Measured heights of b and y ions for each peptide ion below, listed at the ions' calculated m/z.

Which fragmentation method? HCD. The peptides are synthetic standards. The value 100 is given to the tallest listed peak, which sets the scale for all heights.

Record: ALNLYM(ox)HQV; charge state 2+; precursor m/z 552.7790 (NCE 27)
118.086 20% y1+; 185.128 55% b2+; 299.171 64% b3+; 383.204 20% y3+; 460.718 20% y7++; 530.239 19% y4+; 693.302 100% y5+; 806.387 51% y6+; 859.413 38% b7+; 920.429 93% y7+

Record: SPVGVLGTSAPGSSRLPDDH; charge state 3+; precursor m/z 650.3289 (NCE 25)
156.077 10% y1+; 185.092 12% b2+; 271.104 14% y2+; 284.160 17% b3+; 341.182 17% b4+; 440.250 37% b5+; 463.720 1% y8++; 483.183 5% y4+; 540.757 25% y10++; 553.334 30% b6+;
576.276 9% y11++; 596.267 1% y5+; 610.356 4% b7+; 619.792 14% y12++; 670.315 17% y13++; 677.360 1% b15++; 698.826 100% y14++; 711.404 3% b8+; 733.902 2% b16++; 755.368 81% y15++;
798.436 2% b9+; 804.902 13% y16++; 833.413 64% y17++; 839.401 2% y7+; 839.942 10% b18++; 869.473 3% b10+; 882.947 17% y18++; 897.455 4% b19++; 926.433 2% y8+; 983.454 2% y9+;
1080.507 18% y10+; 1151.544 1% y11+; 1238.576 1% y12+; 1396.645 1% y14+

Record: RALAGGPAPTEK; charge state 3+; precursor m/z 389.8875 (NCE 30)
147.113 13% y1+; 228.146 2% b2+; 235.148 6% b5++; 237.632 9% y4++; 263.658 2% b6++; 276.155 7% y2+; 321.676 16% y6++; 341.230 17% b3+; 350.187 1% y7++; 377.203 14% y3+;
412.267 13% b4+; 469.288 26% b5+; 474.256 58% y4+; 526.310 100% b6+; 545.293 19% y5+; 642.346 14% y6+; 694.399 2% b8+; 699.367 2% y7+; 756.389 4% y8+

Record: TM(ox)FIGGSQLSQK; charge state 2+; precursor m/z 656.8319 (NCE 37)
147.113 11% y1+; 249.090 100% b2+; 275.171 8% y2+; 362.203 32% y3+; 396.159 30% b3+; 475.287 14% y4+; 509.243 1% b4+; 603.346 3% y5+; 623.286 2% b6+; 690.378 5% y6+;
747.400 8% y7+; 804.421 45% y8+; 917.505 15% y9+; 1064.573 14% y10+

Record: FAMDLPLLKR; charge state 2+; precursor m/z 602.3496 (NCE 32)
175.119 23% y1+; 219.113 41% b2+; 303.214 5% y2+; 313.721 9% y5++; 350.153 3% b3+; 370.263 9% y6++; 416.298 3% y3+; 427.777 3% y7++; 465.180 18% b4+; 493.297 25% y8++;
528.815 13% y9++; 529.382 3% y4+; 626.435 100% y5+; 739.519 34% y6+; 854.546 40% y7+; 985.586 44% y8+; 1056.623 11% y9+

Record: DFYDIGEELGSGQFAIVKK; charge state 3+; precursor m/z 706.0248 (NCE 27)
147.113 6% y1+; 263.103 37% b2+; 275.208 6% y2+; 374.276 6% y3+; 426.166 6% b3+; 487.360 3% y4+; 517.803 2% y10++; 541.193 21% b4+; 574.345 4% y11++; 638.867 4% y12++;
703.388 9% y13++; 705.466 3% y6+; 731.899 71% y14++; 788.441 36% y15++; 845.954 43% y16++; 890.546 3% y8+; 927.486 100% y17++; 977.578 5% y9+; 1034.599 13% y10+; 1147.683 4% y11+

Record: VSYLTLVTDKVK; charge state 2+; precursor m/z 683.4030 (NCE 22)
147.113 11% y1+; 187.108 9% b2+; 350.171 24% b3+; 374.276 10% y3+; 463.255 23% b4+; 508.821 14% y9++; 590.351 100% y5+; 590.353 100% y10++; 633.869 38% y11++; 677.387 26% b6+;
689.419 48% y6+; 802.503 45% y7+; 903.551 79% y8+; 1016.635 13% y9+; 1179.698 12% y10+; 1219.693 13% b11+

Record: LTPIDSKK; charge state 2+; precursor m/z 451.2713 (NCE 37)
147.113 100% y1+; 215.139 27% b2+; 275.208 14% y2+; 344.205 22% y6++; 362.240 22% y3+; 477.267 38% y4+; 590.351 26% y5+; 687.404 63% y6+; 788.451 55% y7+

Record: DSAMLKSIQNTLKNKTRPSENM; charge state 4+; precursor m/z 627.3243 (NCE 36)
150.058 100% y1+; 203.066 54% b2+; 264.101 12% y2+; 274.103 43% b3+; 518.228 8% b5+; 544.774 6% b10++; 554.286 5% y14+++; 620.991 7% y16+++; 651.840 6% b12++; 659.351 8% y11++;
663.690 16% y17+++; 701.384 19% y18+++; 745.065 18% y19+++; 748.399 40% b20+++; 766.896 13% y13++; 768.744 14% y20+++; 786.413 41% b21+++; 834.377 8% y7+; 887.467 9% y15++; 887.480 9% b16++;
930.983 38% y16++; 974.498 7% b9+; 995.031 12% y17++; 1076.515 11% y9+

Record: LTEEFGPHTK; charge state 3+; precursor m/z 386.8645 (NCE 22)
147.113 9% y1+; 215.139 35% b2+; 241.640 3% y4++; 248.160 11% y2+; 270.150 6% y5++; 343.685 14% y6++; 344.182 8% b3+; 385.219 8% y3+; 408.206 8% y7++; 472.727 34% y8++;
473.224 24% b4+; 482.272 18% y4+; 523.251 100% y9++; 539.294 40% y5+; 686.362 41% y6+; 815.405 45% y7+; 944.447 3% y8+

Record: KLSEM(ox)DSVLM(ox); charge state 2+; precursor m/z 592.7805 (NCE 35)
166.053 100% y1+; 242.186 3% b2+; 279.137 46% y2+; 303.152 1% b5++; 329.218 2% b3+; 378.206 1% y3+; 404.181 2% b7++; 458.261 3% b4+; 605.296 2% b5+; 720.323 5% b6+;
807.355 10% b7+; 906.424 21% b8+; 1019.508 7% b9+

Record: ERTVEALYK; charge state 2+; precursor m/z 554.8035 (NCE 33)
147.113 50% y1+; 286.151 3% b2+; 308.158 2% b5++; 310.176 57% y2+; 343.677 4% b6++; 387.199 2% b3+; 400.219 1% b7++; 423.260 5% y3+; 486.267 4% b4+; 490.282 13% y8++;
494.297 8% y4+; 615.310 28% b5+; 623.340 4% y5+; 686.347 69% b6+; 722.408 2% y6+; 799.431 100% b7+; 823.456 4% y7+; 962.494 31% b8+